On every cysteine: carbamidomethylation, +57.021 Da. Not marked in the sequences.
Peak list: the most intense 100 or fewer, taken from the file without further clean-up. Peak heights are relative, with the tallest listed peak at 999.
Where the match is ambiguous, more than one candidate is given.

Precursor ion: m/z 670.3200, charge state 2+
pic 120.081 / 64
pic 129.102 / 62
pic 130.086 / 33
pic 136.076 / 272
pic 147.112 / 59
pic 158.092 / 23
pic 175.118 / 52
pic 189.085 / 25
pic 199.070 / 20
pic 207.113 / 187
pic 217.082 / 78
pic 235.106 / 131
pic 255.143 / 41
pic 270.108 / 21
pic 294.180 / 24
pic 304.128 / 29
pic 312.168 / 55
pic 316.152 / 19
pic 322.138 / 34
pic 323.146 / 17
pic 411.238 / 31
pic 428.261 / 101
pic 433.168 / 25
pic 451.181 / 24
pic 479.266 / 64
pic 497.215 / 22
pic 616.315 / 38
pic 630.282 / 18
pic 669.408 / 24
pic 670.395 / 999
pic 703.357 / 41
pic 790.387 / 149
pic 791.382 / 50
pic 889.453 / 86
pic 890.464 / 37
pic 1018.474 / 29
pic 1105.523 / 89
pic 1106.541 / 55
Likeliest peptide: YASEVSSHGGAFK
Chance of being right: 90%
Not ruled out: none
Modified residues: none
Error: +3.7 ppm
Cleavages seen: 9 of 12
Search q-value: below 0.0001
From protein: Signal recognition particle subunit SRP68 (Srp68, A0A8I6G2B2)
Position in protein: 559-571
Protein's organism: Rattus norvegicus
Neutral mass: 1338.625 Da
Fragment matches: immonium Y 136.08, a2 207.11, y8 790.39, b2 235.11, y11 1105.52, y9 889.45, internal-SE 217.08, y5 479.27, immonium F 120.08, y1-H2O 129.10, y1 147.11, y7 703.36, y6 616.32, y9 isotope 890.46, b3 322.14, y1-NH3 130.09, b3-H2O 304.13, b4-H2O 433.17, internal-SE-CO 189.09, y2 294.18, b4 451.18, internal-SE-H2O 199.07, internal-HGGA 323.15

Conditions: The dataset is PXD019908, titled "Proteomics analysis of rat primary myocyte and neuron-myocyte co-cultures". The sample originates from Rattus norvegicus. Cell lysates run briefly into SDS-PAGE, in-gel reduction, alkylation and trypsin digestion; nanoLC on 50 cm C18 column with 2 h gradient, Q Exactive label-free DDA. The protease used was trypsin. Analysis was carried out on Q Exactive.